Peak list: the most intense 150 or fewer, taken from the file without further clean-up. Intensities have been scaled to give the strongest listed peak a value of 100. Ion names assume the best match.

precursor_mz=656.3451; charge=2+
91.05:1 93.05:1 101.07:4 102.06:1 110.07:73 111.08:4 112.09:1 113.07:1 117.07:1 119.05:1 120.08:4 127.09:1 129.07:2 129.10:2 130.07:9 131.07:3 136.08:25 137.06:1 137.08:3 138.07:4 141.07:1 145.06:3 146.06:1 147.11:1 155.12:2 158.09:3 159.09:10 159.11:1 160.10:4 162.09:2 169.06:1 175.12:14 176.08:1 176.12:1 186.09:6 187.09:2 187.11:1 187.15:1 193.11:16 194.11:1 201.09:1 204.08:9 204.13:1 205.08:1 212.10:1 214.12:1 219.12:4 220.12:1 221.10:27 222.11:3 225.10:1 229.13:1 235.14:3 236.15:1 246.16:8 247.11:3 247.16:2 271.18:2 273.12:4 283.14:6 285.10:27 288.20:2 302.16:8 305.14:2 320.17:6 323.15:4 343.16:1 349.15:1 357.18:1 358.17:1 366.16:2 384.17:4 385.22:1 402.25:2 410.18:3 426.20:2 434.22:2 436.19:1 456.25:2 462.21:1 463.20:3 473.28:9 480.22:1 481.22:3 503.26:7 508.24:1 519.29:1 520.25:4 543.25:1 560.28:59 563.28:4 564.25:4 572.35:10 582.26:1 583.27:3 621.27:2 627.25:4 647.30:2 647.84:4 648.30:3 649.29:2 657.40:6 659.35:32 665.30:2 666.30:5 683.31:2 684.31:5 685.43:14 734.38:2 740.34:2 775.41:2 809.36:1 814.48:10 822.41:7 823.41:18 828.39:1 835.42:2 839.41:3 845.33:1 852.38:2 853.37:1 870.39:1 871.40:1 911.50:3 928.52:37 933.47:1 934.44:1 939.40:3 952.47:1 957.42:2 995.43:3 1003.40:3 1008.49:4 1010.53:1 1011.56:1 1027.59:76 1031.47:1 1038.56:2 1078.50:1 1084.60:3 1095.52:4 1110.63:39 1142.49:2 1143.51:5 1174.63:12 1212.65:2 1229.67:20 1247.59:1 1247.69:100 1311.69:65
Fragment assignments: imm. E at 102.06, imm. H at 110.07, imm. H isotope at 111.08, imm. R-NH3 at 112.09, y1-NH3 at 158.09, y1 at 175.12, y1 isotope at 176.12, b2-CH4SO at 221.10, b2-CH4SO isotope at 222.11, y2-NH3 at 271.18, b2 at 285.10, y2 at 288.20, b3-CH4SO at 320.17, int. VNE at 343.16, int. NEL at 357.18, b3-H2O at 366.16, b3 at 384.17, y3-NH3 at 385.22, y3 at 402.25, b4-CH4SO at 434.22, y4-NH3 at 456.25, y4 at 473.28, b10-H2O 2+ at 560.28, y5 at 572.35, b5 at 627.25, precursor-NH3 2+ at 647.84, y6 at 685.43, b6 at 740.34, b7-CH4SO at 775.41, y7 at 814.48, b7 at 839.41, y8-NH3 at 911.50, y8 at 928.52, y9 at 1027.59, y10-CH4SO at 1110.63, y10 at 1174.63, precursor at 1311.69
Best hit: HM[Oxidation]VNELVANLR
Estimated confidence: high
PTMs: oxidation on M2
Bond coverage: 10 of 10
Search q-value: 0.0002
Measured neutral mass: 1310.676 Da

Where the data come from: The sample was taken from Enterobacter cloacae. Conditions of this sample: strain: ATCC 23355; material: cell lysate; extract: streptavidin enrichment of click-labelled proteins. Digestion of the proteins employed trypsin. Spectrometer: Q Exactive Plus. Processing: isotope clusters collapsed and converted to charge 1; other peaks left as measured.